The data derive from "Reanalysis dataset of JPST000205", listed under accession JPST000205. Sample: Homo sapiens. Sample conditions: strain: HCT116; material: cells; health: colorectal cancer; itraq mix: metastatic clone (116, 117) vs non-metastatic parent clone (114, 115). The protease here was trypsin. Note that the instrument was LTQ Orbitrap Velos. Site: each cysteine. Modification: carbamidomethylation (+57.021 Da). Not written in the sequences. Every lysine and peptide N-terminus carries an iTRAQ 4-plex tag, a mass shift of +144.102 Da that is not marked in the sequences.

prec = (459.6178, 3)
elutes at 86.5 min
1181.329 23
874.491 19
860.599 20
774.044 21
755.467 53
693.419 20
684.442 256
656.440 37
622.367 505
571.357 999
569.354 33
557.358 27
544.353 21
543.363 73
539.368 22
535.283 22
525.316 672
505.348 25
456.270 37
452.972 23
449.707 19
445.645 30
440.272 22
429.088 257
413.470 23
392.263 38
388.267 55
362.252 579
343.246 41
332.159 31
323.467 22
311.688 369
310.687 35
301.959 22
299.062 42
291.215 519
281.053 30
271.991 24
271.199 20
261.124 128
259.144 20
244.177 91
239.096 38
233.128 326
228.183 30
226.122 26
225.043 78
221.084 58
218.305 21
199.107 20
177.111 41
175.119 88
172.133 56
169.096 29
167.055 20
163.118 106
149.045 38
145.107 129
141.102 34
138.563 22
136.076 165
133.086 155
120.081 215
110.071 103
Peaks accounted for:
  291.215 y(1)
  362.252 y(2)
  525.316 y(3)
  622.367 y(4)
  311.688 y(4)²⁺
  244.177 b(1)
  343.246 b(2)
  571.357 b(4)
  684.442 b(5)
  543.363 a(4)
  656.440 a(5)
  141.102 internal AP-CO
  169.096 internal AP
  233.128 internal PY-CO
  261.124 internal PY
  332.159 internal APY
  136.076 immonium Y
  145.107 whole tag
Proposed sequence: VVDLLAPYAK [near certain, 99%]
Chemical formula: C60[13C]6H109N13[15N]2O16
Monoisotopic mass: 1375.8319 Da
Error: -0.2 ppm
Matched intensity: 70%
Bond coverage: 8 of 9
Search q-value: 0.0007
Residues the ladder does not order: D3-L4